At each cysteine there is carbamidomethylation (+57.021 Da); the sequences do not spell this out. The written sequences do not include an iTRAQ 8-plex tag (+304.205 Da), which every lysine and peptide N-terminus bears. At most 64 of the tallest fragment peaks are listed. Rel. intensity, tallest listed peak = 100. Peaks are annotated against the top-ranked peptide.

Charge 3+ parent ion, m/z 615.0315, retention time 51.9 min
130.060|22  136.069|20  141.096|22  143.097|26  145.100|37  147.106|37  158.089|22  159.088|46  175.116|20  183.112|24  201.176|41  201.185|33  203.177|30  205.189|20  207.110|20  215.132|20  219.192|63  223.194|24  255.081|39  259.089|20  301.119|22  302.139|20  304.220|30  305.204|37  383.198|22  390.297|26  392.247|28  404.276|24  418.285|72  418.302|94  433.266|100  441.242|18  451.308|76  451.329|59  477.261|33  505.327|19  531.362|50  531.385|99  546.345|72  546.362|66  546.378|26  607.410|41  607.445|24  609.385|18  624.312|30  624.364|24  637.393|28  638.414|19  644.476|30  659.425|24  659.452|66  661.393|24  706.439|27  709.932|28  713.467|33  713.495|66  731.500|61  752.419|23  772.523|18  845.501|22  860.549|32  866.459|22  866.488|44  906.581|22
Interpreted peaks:
a1+	390.297
b1+	418.302
b2+	531.385
y2+	637.393
b3+	644.476
b4-H2O+	713.495
b4+	731.500
y3+	752.419
b5-H2O+	860.549
y4+	866.459
Best candidate: LILSFVNN[Deamidated]WK (confidence 85%); or LILSFVN[Deamidated]NWK (confidence 15%)
Same sequence; the site is what is uncertain.
Precursor error: -7.5 ppm
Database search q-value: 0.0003
Measured neutral mass: 1842.073 Da
Residues whose order the peaks leave open: F5-V6, W9-K10

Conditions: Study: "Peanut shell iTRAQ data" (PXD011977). organism=Arachis hypogaea. Experimental condition: run type: fraction series; material: shell; extract: high-pH reversed-phase peptide fraction; itraq channels: mixed treatment conditions. Digestion: trypsin. What were the spectra measured on? TripleTOF 5600.